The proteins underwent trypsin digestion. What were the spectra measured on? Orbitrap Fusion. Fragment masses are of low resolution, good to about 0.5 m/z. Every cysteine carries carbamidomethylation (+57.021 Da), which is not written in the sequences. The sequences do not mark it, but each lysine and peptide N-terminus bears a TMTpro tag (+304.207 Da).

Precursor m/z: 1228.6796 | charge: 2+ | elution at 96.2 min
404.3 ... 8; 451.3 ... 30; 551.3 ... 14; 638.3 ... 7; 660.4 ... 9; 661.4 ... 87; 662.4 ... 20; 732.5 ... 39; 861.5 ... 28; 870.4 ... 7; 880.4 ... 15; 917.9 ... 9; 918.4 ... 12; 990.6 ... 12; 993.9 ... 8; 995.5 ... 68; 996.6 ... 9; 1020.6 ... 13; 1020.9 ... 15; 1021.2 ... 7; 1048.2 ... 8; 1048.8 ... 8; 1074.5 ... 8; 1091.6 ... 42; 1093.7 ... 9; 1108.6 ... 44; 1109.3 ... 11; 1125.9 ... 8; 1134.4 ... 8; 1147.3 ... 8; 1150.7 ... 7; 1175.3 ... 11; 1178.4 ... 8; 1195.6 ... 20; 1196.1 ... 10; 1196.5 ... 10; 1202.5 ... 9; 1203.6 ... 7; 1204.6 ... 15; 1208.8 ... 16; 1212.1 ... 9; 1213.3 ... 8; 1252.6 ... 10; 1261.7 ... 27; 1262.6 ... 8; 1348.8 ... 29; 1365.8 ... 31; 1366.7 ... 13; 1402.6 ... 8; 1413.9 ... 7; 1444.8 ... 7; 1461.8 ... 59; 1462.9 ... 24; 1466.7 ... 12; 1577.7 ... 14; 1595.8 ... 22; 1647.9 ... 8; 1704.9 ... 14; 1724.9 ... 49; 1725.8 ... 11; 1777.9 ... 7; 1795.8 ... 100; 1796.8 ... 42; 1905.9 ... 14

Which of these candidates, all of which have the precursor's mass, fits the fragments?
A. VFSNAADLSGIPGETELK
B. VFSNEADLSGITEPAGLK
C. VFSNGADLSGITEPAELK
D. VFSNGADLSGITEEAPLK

Answer: D (VFSNGADLSGITEEAPLK). Ion types: b and y; matched: 6 for A, 7 for B, 22 for C and 26 for D.

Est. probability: 99%
Interpreted peaks: 404.3 = b1, 451.3 = y1, 551.3 = b2, 638.3 = b3, 661.4 = y3, 662.4 = y3 13C, 732.5 = y4, 861.5 = y5, 880.4 = b6, 990.6 = y6, 995.5 = b7, 996.6 = b7 13C, 1074.5 = y7-NH3, 1091.6 = y7, 1108.6 = b8, 1195.6 = b9, 1204.6 = y8, 1252.6 = b10, 1261.7 = y9, 1262.6 = y9 13C, 1348.8 = y10, 1365.8 = b11, 1366.7 = b11 13C, 1444.8 = y11-NH3, 1461.8 = y11, 1462.9 = y11 13C, 1466.7 = b12, 1595.8 = b13, 1647.9 = y13, 1704.9 = y14, 1724.9 = b14, 1725.8 = b14 13C, 1777.9 = b15-H2O, 1795.8 = b15, 1796.8 = b15 13C, 1905.9 = y16